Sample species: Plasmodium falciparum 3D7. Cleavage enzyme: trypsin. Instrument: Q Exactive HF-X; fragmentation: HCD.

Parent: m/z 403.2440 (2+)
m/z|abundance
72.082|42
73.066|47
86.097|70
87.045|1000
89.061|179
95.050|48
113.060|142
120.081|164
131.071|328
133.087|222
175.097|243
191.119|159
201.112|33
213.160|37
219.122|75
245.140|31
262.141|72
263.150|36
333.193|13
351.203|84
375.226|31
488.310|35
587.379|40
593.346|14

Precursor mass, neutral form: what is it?
It comes to 804.473 Da, via (m/z − 1.00728) × 2.

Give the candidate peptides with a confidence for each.
AFVLIDK, probability 99%

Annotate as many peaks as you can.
[(262.141, "y2"), (375.226, "y3"), (488.310, "y4"), (587.379, "y5"), (191.119, "a2"), (72.082, "imm(V)"), (86.097, "imm(L/I)"), (120.081, "imm(F)")]

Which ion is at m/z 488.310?
m/z 488.310 = y4; the last 4 residues (LIDK), charge 1+.

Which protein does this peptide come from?
2-Cys peroxiredoxin (tpx1, Q9N699), residues 126 to 132.